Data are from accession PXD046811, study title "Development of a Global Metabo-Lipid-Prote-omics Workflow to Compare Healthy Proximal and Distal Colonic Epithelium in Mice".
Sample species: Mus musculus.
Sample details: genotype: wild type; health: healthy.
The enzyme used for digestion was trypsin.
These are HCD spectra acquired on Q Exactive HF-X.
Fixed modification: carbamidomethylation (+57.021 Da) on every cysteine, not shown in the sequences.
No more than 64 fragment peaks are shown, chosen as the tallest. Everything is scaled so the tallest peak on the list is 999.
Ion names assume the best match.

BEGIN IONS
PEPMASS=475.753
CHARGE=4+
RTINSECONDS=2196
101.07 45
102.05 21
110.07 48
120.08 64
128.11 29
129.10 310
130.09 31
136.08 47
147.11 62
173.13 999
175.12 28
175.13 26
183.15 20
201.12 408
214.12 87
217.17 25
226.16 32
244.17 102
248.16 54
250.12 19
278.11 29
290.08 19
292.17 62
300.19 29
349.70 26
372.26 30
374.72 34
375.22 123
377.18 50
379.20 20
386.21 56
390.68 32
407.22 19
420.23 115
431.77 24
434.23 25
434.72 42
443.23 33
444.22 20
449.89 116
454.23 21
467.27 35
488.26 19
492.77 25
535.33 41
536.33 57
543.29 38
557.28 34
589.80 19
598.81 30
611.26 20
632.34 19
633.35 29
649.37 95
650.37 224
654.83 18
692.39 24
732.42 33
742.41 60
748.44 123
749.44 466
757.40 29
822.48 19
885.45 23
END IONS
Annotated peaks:
101.07 imm Q
102.05 imm E
110.07 imm H
175.12 y1
379.20 y7^2
434.23 y8-H2O^2
434.72 y8-NH3^2
443.23 y8^2
492.77 y9^2
543.29 y10^2
557.28 y5
598.81 y11-NH3^2
757.40 y7
885.45 y8
Top hit: KLQESTQTVQSLHGSTR, 90%
Formula: C78H134N26O29
Share of listed intensity explained: 9%
Bond coverage: 6 of 16
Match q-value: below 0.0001
Taxon: Mus musculus
Measured neutral mass: 1898.983 Da
Apparently also in the isolation window: SIVNYKPK (2+, m/z 474.78): y1 147.11, b2 201.12, y2 244.17, b3 300.19, y3 372.26, y4 535.33, y5 649.37, y6 748.44